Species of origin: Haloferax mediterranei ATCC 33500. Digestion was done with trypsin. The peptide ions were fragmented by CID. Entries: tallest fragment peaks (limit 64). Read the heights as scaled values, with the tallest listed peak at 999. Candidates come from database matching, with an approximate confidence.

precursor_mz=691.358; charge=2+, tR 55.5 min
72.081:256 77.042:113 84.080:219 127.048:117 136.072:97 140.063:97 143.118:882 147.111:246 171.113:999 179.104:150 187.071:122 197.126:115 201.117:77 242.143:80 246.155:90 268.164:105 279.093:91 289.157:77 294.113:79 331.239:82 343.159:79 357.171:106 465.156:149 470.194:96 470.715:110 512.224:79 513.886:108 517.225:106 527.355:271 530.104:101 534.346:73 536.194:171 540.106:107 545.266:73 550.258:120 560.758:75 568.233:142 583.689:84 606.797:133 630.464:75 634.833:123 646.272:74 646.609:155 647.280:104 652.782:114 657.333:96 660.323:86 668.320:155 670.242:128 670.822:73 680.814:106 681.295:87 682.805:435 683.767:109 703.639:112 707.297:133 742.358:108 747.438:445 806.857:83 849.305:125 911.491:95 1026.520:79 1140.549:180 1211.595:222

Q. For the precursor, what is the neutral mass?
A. 1380.701 Da, from (m/z − 1.00728) × 2.

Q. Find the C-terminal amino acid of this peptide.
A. K = lysine.

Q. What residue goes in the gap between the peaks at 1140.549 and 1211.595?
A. The interval measures 71.046 and matches alanine (A), residue mass 71.037.

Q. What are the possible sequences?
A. AVADDYGYPVAIK [99%]

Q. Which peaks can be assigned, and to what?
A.
ion	m/z
imm. V	72.08
imm. K-NH3	84.08
a2	143.12
y1	147.11
b2	171.11
internal PVA	268.16
y3	331.24
b4	357.17
y5	527.36
y7	747.44
y10	1140.55
y11	1211.60

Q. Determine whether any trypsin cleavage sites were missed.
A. None present.

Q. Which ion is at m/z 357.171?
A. The m/z 357.171 peak is b4, meaning the first 4 residues (AVAD), charge 1+.

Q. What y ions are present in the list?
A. y1, y3, y5, y7, y10 and y11.